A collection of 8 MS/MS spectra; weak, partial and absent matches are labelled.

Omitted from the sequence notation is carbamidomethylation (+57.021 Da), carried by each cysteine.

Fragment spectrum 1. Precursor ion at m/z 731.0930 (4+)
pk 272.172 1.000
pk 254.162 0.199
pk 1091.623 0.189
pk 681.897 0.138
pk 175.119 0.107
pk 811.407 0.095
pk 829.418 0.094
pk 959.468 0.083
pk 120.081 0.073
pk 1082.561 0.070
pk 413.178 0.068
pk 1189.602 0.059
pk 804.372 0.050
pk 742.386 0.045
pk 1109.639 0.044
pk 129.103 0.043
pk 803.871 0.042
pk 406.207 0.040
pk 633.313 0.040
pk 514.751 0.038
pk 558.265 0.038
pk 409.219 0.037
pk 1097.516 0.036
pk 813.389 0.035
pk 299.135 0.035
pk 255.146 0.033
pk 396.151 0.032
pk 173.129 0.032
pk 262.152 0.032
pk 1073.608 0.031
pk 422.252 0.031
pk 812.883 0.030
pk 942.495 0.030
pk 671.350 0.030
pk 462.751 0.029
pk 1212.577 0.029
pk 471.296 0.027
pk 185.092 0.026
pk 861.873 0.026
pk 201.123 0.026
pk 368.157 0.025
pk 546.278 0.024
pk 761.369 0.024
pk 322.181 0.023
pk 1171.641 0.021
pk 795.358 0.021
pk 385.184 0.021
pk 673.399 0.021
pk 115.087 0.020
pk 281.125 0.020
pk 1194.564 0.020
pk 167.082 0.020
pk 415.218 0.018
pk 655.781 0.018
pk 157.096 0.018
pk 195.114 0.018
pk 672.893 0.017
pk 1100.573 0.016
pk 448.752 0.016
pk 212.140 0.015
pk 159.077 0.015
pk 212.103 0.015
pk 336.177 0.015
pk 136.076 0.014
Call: ERGNTLASIASVPSNNPSS[Phospho]PTQSHFSR
Confidence: good
Other contenders: none
Chemical formula: C118H190N39O46P
Peak assignments:
  175.119 y1
  811.407 b8-H2O
  829.418 b8
  959.468 y8
  120.081 F immonium
  1082.561 b11-H2O
  413.178 internal PSNN
  742.386 b7
  406.207 b8-H2O++
  633.313 y5
  514.751 y9-H3PO4++
  558.265 b5
  409.219 y3
  813.389 y15-H3PO4++ iso1
  299.135 internal PSN
  262.152 y2
  812.883 y15-H3PO4++
  942.495 b9
  671.350 b6
  462.751 b9-H2O++
  1212.577 y11-H3PO4
  861.873 y15++
  546.278 y4
  761.369 y6
  281.125 internal PSN-H2O
  415.218 b8++
  655.781 y11++
  1100.573 b11
  336.177 b6++

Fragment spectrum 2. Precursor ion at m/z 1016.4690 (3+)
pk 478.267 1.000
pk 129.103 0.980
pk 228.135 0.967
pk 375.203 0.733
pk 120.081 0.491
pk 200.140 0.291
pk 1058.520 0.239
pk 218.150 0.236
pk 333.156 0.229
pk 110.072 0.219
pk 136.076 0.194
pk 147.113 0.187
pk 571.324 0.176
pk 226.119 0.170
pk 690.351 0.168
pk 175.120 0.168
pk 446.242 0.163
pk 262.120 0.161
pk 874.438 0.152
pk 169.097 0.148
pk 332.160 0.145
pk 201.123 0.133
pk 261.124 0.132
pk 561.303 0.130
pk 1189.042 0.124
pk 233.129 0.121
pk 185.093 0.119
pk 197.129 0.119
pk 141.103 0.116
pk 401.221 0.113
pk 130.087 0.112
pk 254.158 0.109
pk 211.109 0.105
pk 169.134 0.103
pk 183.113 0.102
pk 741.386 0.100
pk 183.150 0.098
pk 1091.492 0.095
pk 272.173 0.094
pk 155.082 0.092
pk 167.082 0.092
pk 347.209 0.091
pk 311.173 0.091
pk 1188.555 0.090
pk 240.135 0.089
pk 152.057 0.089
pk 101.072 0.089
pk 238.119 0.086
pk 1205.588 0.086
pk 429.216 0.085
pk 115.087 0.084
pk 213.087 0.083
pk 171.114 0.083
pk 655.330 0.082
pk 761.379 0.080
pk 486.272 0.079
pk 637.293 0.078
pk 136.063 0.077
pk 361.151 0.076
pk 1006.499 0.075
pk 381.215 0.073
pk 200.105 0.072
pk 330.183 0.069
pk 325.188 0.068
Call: INFAKPPSASNT[Phospho]PGHDGAFPSPSPDPYAK
Confidence: tentative
Other contenders: INFAKPPS[Phospho]ASNTPGHDGAFPSPSPDPYAK - speculative; INFAKPPSAS[Phospho]NTPGHDGAFPSPSPDPYAK - speculative
Localization is not certain.
Peak assignments for the first candidate:
  478.267 y4
  129.103 y1-H2O
  228.135 b2
  375.203 b3
  120.081 F immonium
  200.140 a2
  1058.520 y10
  218.150 y2
  333.156 internal NFA
  110.072 H immonium
  136.076 Y immonium
  147.113 y1
  690.351 y6
  446.242 b4
  262.120 internal NF
  874.438 y8
  332.160 internal FPS
  201.123 y2-NH3
  261.124 internal PY
  233.129 internal PY-CO
  185.093 internal PS
  130.087 y1-NH3
  211.109 b2-NH3
  1091.492 y22-H3PO4++
  155.082 internal PG
  167.082 internal PS-H2O
  347.209 a3
  1188.555 y11-NH3
  1205.588 y11
  429.216 b4-NH3
  213.087 internal PD
  381.215 y3

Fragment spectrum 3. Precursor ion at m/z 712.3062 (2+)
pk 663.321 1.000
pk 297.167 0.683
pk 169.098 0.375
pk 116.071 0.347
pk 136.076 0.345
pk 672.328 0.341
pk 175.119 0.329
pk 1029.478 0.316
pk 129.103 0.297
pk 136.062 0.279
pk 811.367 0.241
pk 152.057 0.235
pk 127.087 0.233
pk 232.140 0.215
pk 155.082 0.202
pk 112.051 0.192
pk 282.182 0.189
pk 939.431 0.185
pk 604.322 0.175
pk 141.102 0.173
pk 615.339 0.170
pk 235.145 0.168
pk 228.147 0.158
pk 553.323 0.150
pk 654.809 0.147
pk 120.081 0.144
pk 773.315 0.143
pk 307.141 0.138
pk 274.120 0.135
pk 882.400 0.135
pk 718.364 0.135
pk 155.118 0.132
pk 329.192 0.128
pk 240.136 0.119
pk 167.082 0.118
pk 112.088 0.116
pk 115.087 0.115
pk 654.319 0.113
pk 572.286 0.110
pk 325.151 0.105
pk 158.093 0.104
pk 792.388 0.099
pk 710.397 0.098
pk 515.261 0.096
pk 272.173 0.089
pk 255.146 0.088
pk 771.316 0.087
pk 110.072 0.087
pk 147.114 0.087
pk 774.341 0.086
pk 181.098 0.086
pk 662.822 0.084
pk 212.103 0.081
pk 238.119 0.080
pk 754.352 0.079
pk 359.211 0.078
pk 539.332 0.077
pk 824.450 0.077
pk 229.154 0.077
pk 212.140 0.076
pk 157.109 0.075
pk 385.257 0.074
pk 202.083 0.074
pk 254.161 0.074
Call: FGS[Phospho]LGAGGSYGAGSR
Confidence: good
Other contenders: none
Chemical formula: C57H87N18O23P
Peak assignments:
  663.321 precursor-H3PO4++
  136.076 Y immonium
  175.119 y1
  811.367 y9
  939.431 y11
  120.081 F immonium
  274.120 b3-H3PO4
  882.400 y10
  112.088 R-NH3 immonium
  572.286 b7-H3PO4
  158.093 y1-NH3
  515.261 b6-H3PO4
  754.352 y8
  157.109 y1-H2O
  202.083 internal GGS

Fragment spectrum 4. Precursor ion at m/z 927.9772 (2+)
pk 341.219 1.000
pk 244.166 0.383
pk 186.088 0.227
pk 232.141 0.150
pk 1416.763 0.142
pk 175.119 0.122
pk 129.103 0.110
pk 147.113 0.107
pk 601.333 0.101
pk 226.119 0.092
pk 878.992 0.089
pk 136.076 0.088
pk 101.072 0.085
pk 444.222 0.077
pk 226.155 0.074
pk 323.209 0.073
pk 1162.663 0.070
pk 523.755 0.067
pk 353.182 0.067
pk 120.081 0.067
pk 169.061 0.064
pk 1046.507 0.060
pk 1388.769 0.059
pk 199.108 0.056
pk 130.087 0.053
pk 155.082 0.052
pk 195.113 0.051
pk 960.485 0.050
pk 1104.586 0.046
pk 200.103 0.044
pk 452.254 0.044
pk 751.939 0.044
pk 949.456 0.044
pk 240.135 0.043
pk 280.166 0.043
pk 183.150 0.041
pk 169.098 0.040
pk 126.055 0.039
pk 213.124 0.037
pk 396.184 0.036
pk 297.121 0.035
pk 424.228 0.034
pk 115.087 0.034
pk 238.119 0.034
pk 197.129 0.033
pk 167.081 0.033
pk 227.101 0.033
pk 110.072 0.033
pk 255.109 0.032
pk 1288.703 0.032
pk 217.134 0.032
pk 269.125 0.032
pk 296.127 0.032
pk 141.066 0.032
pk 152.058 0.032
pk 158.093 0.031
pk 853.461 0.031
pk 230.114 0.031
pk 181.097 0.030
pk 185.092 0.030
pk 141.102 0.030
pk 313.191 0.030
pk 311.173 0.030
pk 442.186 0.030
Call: ANS[Phospho]PLVARPTDALQPPK
Confidence: fair
Other contenders: ANSPLVARPT[Phospho]DALQPPK - speculative
Localization is not certain.
Peak assignments for the first candidate:
  341.219 y3
  244.166 y2
  186.088 b2
  1416.763 b14-H3PO4
  129.103 y1-H2O
  147.113 y1
  226.119 internal QP
  878.992 precursor-H3PO4++
  101.072 Q immonium
  226.155 y2-H2O
  323.209 y3-H2O
  169.061 b2-NH3
  199.108 internal PT
  130.087 y1-NH3
  195.113 internal PP
  1104.586 b11-H3PO4
  452.254 y4-NH3
  751.939 y14++
  255.109 b3-H3PO4
  1288.703 b13-H3PO4
  158.093 a2
  181.097 internal PT-H2O

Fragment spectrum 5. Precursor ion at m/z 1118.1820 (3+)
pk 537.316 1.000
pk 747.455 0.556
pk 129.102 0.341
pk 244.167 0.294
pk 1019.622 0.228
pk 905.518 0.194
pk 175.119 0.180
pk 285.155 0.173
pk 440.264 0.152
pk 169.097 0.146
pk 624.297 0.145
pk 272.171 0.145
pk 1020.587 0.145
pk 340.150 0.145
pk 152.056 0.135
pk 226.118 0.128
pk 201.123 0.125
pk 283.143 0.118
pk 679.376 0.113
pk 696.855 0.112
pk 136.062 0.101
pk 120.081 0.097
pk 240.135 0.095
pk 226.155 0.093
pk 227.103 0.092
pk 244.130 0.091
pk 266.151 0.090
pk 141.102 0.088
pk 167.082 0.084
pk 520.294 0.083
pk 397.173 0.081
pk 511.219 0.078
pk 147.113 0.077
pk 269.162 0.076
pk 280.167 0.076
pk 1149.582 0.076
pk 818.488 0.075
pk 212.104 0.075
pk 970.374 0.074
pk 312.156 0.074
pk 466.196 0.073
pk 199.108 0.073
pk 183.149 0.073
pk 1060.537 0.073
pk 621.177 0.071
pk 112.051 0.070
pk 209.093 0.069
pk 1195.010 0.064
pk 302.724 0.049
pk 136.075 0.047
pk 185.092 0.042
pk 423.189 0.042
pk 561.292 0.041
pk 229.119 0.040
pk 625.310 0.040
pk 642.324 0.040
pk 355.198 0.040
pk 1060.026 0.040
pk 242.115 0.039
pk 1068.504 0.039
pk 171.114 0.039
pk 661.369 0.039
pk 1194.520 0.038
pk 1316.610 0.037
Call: [Gln->pyro-Glu]-QPVDKKPETGTIDLTGT[Phospho]DDEEDSAPLPPAPR
Confidence: tentative
Other contenders: [Gln->pyro-Glu]-QPVDKKPETGTIDLT[Phospho]GTDDEEDSAPLPPAPR - speculative
Localization is not certain.
Peak assignments for the first candidate:
  537.316 y5
  747.455 y7
  905.518 y9
  175.119 y1
  440.264 y4
  272.171 y2
  679.376 b6
  696.855 b13++
  266.151 internal PPA
  520.294 y5-NH3
  269.162 y5++
  280.167 a3
  1149.582 y11
  818.488 y8
  312.156 internal PVD
  209.093 b2
  423.189 b4
  355.198 internal KPE
  661.369 b6-H2O

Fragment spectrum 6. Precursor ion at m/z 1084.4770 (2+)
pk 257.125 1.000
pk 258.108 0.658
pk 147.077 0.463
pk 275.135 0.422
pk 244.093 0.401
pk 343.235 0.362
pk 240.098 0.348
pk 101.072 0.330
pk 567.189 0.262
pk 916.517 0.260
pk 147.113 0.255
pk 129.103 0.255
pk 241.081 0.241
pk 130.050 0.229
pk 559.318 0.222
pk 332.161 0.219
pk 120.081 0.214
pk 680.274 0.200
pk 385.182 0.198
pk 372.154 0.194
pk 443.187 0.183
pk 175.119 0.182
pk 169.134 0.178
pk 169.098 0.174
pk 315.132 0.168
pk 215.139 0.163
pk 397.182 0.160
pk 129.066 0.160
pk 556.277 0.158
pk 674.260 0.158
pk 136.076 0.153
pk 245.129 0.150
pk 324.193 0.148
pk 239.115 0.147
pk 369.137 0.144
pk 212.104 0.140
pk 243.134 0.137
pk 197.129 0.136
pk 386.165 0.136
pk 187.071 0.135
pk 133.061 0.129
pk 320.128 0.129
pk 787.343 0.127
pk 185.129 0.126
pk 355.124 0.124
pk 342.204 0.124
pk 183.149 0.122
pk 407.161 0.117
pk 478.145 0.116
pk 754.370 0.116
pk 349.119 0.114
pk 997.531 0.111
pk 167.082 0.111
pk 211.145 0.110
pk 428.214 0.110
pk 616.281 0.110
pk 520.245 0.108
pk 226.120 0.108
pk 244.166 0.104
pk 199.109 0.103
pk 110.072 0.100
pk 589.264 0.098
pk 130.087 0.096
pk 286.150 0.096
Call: CSTM[Oxidation]AILDAGDSDILADQQQ
Confidence: good
Other contenders: none
Chemical formula: C86H142N24O37S2
Peak assignments:
  257.125 y2-H2O
  258.108 y2-NH3
  147.077 y1
  275.135 y2
  244.093 internal DAG
  101.072 Q immonium
  567.189 b5
  130.050 y1-NH3
  680.274 b6
  385.182 y3-H2O
  372.154 internal DQQ
  443.187 internal ADQQ
  315.132 internal ADQ
  129.066 y1-H2O
  386.165 y3-NH3
  320.128 internal TM[Oxidation]A
  342.204 internal ILD
  407.161 internal STM[Oxidation]A
  478.145 b4-H2O
  349.119 b3
  428.214 internal LADQ
  616.281 b6-CH4SO
  589.264 y5

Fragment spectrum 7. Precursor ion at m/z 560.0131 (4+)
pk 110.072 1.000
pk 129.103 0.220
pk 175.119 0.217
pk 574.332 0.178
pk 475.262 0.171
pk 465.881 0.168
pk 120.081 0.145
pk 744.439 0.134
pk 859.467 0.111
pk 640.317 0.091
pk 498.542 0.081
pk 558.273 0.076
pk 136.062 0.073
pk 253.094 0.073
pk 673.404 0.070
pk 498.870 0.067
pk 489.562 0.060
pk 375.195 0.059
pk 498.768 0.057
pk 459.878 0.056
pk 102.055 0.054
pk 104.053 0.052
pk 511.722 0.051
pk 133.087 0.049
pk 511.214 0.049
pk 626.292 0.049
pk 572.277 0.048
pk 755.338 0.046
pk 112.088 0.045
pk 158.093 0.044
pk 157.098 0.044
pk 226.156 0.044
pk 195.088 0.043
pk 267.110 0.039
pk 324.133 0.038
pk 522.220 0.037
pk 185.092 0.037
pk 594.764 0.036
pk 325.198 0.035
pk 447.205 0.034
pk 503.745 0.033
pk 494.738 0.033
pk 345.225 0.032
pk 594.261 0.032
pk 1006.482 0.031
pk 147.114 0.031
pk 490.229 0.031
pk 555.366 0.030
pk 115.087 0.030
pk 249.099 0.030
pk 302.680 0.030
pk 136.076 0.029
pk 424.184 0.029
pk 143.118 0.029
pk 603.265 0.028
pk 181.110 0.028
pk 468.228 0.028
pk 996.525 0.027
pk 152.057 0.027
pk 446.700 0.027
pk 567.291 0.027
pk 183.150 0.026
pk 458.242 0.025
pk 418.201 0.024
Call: RVS[Phospho]GSGGGHGTAHHDAVVGSGVR
Confidence: tentative
Other contenders: RVSGS[Phospho]GGGHGTAHHDAVVGSGVR - speculative; RVSGSGGGHGT[Phospho]AHHDAVVGSGVR - speculative
Localization is not certain.
Peak assignments for the first candidate:
  110.072 H immonium
  129.103 internal VG-CO
  175.119 y1
  574.332 y6
  475.262 y5
  120.081 b2-NH3++
  744.439 y8
  859.467 y9
  640.317 b8-H3PO4
  498.542 b15+++
  253.094 internal HD
  673.404 y7
  498.768 y10++
  572.277 b13-H3PO4++
  112.088 R-NH3 immonium
  158.093 y1-NH3
  157.098 internal VG
  195.088 internal GH
  324.133 internal HDA
  522.220 b16+++
  325.198 b3-H3PO4
  503.745 b12-H3PO4++
  1006.482 b12-H3PO4
  468.228 b11-H3PO4++
  996.525 y10
  567.291 y11++
  458.242 y5-NH3

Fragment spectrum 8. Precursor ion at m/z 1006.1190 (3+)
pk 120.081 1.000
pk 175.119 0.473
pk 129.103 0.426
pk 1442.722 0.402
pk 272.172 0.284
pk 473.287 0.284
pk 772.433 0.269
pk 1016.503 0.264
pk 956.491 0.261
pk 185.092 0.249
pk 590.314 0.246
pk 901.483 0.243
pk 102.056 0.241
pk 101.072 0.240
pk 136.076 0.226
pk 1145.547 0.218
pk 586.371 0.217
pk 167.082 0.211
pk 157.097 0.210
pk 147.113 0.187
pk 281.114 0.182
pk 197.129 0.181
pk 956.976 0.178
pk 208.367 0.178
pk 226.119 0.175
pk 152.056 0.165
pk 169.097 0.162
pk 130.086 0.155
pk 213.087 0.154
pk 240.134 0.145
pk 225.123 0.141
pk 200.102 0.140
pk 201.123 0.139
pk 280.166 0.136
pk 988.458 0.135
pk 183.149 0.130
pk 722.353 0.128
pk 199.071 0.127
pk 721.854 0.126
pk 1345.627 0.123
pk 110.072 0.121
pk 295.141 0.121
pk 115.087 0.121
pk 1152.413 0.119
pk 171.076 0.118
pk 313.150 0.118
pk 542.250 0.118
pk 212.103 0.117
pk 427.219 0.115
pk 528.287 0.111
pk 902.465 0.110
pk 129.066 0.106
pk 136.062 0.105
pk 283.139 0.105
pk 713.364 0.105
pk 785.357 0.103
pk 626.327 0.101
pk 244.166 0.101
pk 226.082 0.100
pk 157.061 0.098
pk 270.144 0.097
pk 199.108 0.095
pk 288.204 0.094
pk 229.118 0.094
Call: S[Phospho]ATRTNGDSTESSSLPSLEDEGEIGQLR
Confidence: tentative
Other contenders: SATRT[Phospho]NGDSTESSSLPSLEDEGEIGQLR - speculative; SAT[Phospho]RTNGDSTESSSLPSLEDEGEIGQLR - speculative
Localization is not certain.
Peak assignments for the first candidate:
  175.119 y1
  1442.722 y13
  473.287 y4
  772.433 y7
  1016.503 y9
  901.483 y8
  102.056 E immonium
  101.072 Q immonium
  1145.547 y10
  586.371 y5
  722.353 y13++ iso1
  721.854 y13++
  542.250 internal PSLED
  427.219 internal PSLE
  785.357 b8-H3PO4
  288.204 y2

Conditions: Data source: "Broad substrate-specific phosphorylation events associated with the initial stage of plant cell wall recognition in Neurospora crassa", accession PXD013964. The origin of the sample is Neurospora crassa. Proteolysis was carried out with trypsin. Acquisition was done on Q Exactive.